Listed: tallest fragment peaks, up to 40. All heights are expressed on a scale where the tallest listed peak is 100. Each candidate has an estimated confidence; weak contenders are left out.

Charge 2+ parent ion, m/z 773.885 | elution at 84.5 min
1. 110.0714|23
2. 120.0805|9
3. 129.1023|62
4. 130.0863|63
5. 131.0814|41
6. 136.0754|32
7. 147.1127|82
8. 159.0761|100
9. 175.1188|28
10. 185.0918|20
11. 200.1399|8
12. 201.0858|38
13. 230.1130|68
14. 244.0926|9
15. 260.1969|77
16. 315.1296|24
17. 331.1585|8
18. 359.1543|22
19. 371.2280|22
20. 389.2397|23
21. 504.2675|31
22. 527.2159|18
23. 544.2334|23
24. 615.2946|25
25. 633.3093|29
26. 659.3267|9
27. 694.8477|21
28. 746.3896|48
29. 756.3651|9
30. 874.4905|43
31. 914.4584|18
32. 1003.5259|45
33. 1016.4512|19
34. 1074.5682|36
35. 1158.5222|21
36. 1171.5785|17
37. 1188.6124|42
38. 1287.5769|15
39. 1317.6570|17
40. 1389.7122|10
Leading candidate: SAAENAEKIEDELK
Est. probability: 0.99
Lower-ranked matches: nothing close
Cleavages seen: 12 of 13 | Order taken from the database: S1-A2
What each peak is:
* 147.11 = y1
* 260.20 = y2
* 389.24 = y3
* 504.27 = y4
* 633.31 = y5
* 746.39 = y6
* 874.49 = y7
* 1003.53 = y8
* 1074.57 = y9
* 1188.61 = y10
* 1317.66 = y11
* 659.33 = y11^2
* 694.85 = y12^2
* 159.08 = b2
* 230.11 = b3
* 359.15 = b4
* 544.23 = b6
* 914.46 = b9
* 1158.52 = b11
* 1287.58 = b12
* 129.10 = y1-H2O
* 130.09 = y1-NH3
* 371.23 = y3-H2O
* 615.29 = y5-H2O
* 1171.58 = y10-NH3
* 527.22 = b6-NH3
* 131.08 = a2
* 331.16 = a4
* 201.09 = internal AE
* 244.09 = internal EN
* 315.13 = internal AEN

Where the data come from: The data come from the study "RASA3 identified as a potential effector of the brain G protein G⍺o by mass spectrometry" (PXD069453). This one is from Mus musculus. Sample conditions: material: whole brain lysate immunoprecipitate; treatment: anti-Gαo IP, GTPγS; dose: 100 µM nucleotide; extract: gel plug in-gel tryptic digest. Protease: trypsin. The experiment used Q Exactive Plus as its mass spectrometer.